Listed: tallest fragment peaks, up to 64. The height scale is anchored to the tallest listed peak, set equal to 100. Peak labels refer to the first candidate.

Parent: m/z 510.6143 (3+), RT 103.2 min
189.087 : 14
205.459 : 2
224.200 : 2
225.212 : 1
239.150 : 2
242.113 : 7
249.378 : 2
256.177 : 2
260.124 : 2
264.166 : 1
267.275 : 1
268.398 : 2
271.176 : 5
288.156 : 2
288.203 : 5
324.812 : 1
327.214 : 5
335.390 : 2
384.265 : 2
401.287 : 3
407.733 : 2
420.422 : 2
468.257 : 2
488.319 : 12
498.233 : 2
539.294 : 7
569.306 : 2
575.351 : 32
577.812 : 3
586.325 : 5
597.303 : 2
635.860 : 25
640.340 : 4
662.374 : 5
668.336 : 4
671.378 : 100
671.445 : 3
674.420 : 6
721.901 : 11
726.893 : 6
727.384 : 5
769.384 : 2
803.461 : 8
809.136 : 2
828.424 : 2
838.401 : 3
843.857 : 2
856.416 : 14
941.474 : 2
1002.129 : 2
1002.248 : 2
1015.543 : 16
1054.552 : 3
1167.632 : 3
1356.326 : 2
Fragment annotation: b2 at 189.087, b3-H2O at 242.113, internal VR at 256.177, b3 at 260.124, y2-NH3 at 271.176, internal SSI at 288.156, y2 at 288.203, internal AVR at 327.214, y3-NH3 at 384.265, y3 at 401.287, internal VRPD at 468.257, y4 at 488.319, internal RPDE at 498.233, y5 at 575.351, y10-NH3++ at 577.812, y10++ at 586.325, y11++ at 635.860, y12-H2O++ at 662.374, y12++ at 671.378, y6 at 674.420, y13++ at 721.901, y7 at 803.461, a8 at 828.424, b8-H2O at 838.401, b8 at 856.416, y9 at 1015.543
Best match: STAVRPDEVSSILR, 0.99
Mods: none | Molecular formula: C64H112N20O23 | Calculated monoisotopic mass: 1528.8209 Da | Matched intensity: 80% | Bond coverage: 11 of 13 | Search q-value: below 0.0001 | Source protein: ATP synthase subunit alpha (atpA, Q8KAW8) | Species: Chlorobaculum tepidum | Measured neutral mass: 1528.821 Da | Order taken from the database: P6-D7, L13-R14

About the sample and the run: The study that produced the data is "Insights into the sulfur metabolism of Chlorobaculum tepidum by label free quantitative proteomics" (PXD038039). Sample species: Chlorobaculum tepidum TLS. Conditions of this sample: material: whole cell lysate; time: 20 hours post incubation. Protein cleavage by trypsin. The experiment used HCD for fragmentation.